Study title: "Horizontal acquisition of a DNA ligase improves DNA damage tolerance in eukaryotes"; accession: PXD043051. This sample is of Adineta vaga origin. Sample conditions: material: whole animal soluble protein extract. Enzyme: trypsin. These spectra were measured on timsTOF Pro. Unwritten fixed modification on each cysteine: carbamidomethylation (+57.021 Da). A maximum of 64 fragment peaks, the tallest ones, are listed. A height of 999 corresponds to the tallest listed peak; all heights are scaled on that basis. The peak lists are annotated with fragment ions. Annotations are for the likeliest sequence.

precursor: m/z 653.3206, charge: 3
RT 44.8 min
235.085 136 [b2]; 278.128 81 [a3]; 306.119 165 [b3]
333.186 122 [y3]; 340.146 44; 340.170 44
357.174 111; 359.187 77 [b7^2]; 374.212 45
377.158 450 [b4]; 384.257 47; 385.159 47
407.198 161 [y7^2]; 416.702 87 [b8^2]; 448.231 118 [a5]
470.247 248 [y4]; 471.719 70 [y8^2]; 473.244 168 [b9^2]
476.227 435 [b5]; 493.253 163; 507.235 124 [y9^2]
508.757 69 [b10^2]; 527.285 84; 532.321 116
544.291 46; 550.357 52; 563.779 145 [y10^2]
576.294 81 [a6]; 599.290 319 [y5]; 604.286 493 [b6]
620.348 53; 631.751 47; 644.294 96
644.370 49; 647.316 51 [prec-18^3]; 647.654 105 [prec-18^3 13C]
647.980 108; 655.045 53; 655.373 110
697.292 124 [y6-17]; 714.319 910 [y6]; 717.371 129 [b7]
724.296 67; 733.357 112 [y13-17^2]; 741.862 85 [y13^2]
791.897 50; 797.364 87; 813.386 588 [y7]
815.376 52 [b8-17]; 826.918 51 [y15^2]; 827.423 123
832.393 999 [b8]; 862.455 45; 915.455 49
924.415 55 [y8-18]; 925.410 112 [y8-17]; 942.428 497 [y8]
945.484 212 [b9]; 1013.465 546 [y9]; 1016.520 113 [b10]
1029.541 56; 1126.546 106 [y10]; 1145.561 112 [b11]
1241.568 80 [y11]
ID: D[-18.0106]HAAVQLDIAEVDEHTGR
Chance of being right: 85%
Modifications: dehydration on D1; Monoisotopic mass: 1956.9290 Da; Bond coverage: 14 of 17; Measured neutral mass: 1956.940 Da; Stretches of unproven order: D1-H2, T16-R18